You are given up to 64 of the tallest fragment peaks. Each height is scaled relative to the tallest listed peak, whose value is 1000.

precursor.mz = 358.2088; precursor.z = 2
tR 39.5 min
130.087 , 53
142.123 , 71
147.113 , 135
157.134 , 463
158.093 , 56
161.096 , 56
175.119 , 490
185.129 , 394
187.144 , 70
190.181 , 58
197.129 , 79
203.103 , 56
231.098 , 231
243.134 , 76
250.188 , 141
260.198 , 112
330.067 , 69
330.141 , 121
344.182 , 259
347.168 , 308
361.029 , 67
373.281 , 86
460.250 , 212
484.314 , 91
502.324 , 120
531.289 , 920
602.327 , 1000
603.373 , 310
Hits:
1) IAAIGDR (0.99)
Precursor error: +0.9 ppm | Share of listed intensity explained: 65% | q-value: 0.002 | Measured neutral mass: 714.403 Da | Cleavage: one end was not made by the enzyme
Peaks accounted for:
* 157.134 = a2
* 158.093 = y1-NH3
* 175.119 = y1
* 185.129 = b2
* 330.141 = y3-NH3
* 347.168 = y3
* 460.250 = y4
* 531.289 = y5
* 602.327 = y6

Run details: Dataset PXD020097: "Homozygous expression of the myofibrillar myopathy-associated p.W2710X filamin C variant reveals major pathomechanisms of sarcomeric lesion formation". organism=Mus musculus. The sample: material: soleus muscle fiber sarcoplasm, laser-microdissected; extract: tryptic digest. Digestion enzyme: trypsin. These spectra were measured on Q Exactive.